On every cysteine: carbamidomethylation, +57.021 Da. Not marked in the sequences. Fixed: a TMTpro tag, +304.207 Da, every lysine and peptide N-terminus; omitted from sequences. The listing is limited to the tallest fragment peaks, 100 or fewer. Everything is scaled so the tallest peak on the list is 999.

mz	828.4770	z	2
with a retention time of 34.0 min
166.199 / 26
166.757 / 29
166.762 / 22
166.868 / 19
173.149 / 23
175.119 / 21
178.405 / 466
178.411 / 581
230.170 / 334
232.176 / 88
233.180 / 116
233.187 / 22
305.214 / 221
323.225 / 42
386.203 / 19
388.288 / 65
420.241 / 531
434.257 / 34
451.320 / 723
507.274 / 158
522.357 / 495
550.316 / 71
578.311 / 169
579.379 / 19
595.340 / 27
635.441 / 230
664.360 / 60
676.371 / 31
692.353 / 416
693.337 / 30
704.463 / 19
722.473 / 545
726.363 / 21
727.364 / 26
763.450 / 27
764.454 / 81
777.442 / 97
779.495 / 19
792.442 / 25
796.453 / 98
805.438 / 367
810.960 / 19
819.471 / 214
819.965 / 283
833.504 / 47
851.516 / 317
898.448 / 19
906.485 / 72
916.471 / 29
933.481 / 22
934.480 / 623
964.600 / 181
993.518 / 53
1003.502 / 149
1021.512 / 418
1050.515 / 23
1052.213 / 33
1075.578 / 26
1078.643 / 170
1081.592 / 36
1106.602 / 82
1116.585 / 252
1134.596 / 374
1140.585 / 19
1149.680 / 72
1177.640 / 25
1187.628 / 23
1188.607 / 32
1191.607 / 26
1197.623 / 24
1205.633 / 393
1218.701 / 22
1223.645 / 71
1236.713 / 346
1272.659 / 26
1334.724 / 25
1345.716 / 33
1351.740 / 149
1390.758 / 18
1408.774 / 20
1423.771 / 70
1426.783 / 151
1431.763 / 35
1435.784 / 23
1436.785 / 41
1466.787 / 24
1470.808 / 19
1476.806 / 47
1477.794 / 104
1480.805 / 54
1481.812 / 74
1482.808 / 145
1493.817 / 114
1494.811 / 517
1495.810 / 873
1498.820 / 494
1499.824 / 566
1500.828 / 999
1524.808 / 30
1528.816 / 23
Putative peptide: DSANLESLAK
Chance of being right: 99%
Modifications: only the fixed ones
Elemental formula: C59[13C]14H124N14[15N]4O24
Monoisotopic mass: 1654.9387 Da
Precursor mass error: +0.5 ppm
Share of listed intensity explained: 53%
Bonds covered: 9 of 9
Source protein: Dual specificity protein phosphatase 9 (DUSP9, Q99956)
Order taken from the database: none
Assigned peaks:
451.320: y1
522.357: y2
635.441: y3
722.473: y4
851.516: y5
964.600: y6
1078.643: y7
1149.680: y8
1236.713: y9
420.241: b1
507.274: b2
578.311: b3
692.353: b4
805.438: b5
934.480: b6
1021.512: b7
1134.596: b8
1205.633: b9
704.463: y4-H2O
833.504: y5-H2O
1218.701: y9-H2O
916.471: b6-H2O
1003.502: b7-H2O
1116.585: b8-H2O
1187.628: b9-H2O
1188.607: b9-NH3
550.316: a3
664.360: a4
777.442: a5
906.485: a6
993.518: a7
1106.602: a8
1177.640: a9
819.471: parent-H2O^2
819.965: parent-NH3^2
386.203: SANL internal
305.214: intact tag

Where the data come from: The sample was obtained from Homo sapiens. Sample conditions: strain: HCT116; material: cell lysate; extract: soluble fraction after 48-58 °C heat gradient; multiplexed treatments: water control, O-acetyl-ADP-ribose, ADP-ribose, nicotinamide, NAD, AMP (1 mM each). Protein digestion was performed with trypsin. The fragmentation method was HCD, and the measurements were made on Orbitrap Fusion Lumos.